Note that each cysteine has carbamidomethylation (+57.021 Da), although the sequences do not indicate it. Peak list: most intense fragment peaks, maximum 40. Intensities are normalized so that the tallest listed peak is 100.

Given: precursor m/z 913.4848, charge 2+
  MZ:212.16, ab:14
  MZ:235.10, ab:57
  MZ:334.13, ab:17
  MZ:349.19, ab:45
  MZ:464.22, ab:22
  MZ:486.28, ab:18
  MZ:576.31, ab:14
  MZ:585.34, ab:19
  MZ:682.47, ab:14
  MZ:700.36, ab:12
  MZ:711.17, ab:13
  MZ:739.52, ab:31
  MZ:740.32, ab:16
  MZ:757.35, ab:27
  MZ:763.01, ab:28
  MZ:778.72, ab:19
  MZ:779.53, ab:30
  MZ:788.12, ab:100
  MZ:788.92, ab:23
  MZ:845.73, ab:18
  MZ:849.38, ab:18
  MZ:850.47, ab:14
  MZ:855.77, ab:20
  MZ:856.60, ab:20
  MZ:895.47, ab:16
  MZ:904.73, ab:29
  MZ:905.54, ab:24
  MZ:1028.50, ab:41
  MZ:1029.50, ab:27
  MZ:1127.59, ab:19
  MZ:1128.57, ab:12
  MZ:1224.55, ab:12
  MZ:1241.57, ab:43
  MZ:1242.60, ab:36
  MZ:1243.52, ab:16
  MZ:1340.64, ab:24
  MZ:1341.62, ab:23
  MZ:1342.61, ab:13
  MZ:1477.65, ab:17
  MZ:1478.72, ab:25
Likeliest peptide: DK[Label:13C(6)15N(2)]PHVNVGTIGHVDHGK[Label:13C(6)15N(2)] (confidence 99%)
PTMs: a heavy SILAC label on K2 and a heavy SILAC label on K17
Elemental formula: C66[13C]12H124N22[15N]4O24
Monoisotopic mass: 1824.9566 Da
Bonds covered: 9 of 16
Protein's organism: Homo sapiens
Identified fragments: 788.12 is y15^2+ | 235.10 is b2-17 | 349.19 is y3 or b3 | 1241.57 is y12 | 1028.50 is y10 | 1242.60 is y12 isotope | 739.52 is y14^2+ or b14^2+ | 904.73 is precursor-18^2+ | 1029.50 is y10 isotope | 757.35 is y7 | 1340.64 is y13 | 1341.62 is y13 isotope | 464.22 is y4 | 1127.59 is y11 | 585.34 is b5 | 486.28 is b4 | 1477.65 is b14 or y14 | 212.16 is y2 | 700.36 is y6 | 1128.57 is y11 isotope | 1224.55 is y12-17

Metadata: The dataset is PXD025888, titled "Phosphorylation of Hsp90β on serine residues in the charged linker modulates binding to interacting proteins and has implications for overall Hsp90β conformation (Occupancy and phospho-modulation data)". Organism of origin: Homo sapiens. Tandem mass spectra were obtained on Orbitrap Fusion. The fragment scans are low resolution (about ±0.5 m/z).